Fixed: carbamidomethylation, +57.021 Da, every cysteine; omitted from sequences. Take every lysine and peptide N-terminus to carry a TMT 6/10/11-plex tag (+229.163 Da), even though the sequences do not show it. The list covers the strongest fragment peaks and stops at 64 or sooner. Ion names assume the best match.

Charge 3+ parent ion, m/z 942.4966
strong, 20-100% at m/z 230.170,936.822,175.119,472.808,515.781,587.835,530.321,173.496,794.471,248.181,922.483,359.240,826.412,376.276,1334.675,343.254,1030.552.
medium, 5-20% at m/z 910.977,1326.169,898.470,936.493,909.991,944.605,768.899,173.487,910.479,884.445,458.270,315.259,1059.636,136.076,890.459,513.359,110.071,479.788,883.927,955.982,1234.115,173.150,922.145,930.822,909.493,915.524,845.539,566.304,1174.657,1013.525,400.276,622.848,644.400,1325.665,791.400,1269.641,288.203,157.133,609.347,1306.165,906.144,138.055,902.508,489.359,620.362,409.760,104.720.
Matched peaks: y1 = 175.119; y2 = 288.203; y3 = 359.240; y5 = 845.539; y6 = 944.605; y6++ = 472.808; y7 = 1059.636; y7++ = 530.321; y8 = 1174.657; y8++ = 587.835; y11++ = 791.400; y13++ = 898.470; y14++ = 955.982; b1 = 343.254; b2 = 400.276; b3 = 513.359; b4 = 644.400; b6 = 915.524; b6++ = 458.270; b7 = 1030.552; b7++ = 515.781; b8++ = 566.304; b9++ = 622.848; b11++ = 768.899; b12++ = 826.412; b13++ = 883.927; b17++ = 1234.115; b18++ = 1269.641; b7-NH3 = 1013.525; a1 = 315.259; precursor-H2O+++ = 936.493; precursor-NH3+++ = 936.822; imm. Y = 136.076; cleaved tag = 230.170
Plausible peptides: {"LGLMRDDTIYEDDDVKEAIR": 0.99}
PTMs: only the fixed ones
Mass error: -0.1 ppm
Backbone bonds with an ion: 16 of 19
From protein: Cytochrome b-c1 complex subunit 7 (UQCRB, A0A4X1U2M7)
Neutral mass: 2824.468 Da
Stretches of unproven order: R5-D6, Y10-E11, K16-E17

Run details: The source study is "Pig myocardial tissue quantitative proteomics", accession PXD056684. Species sampled: Sus scrofa domesticus. Experimental condition: strain: Large White; material: myocardial tissue. Peptides were produced with trypsin as the protease. Run on Orbitrap Fusion, fragmented with HCD.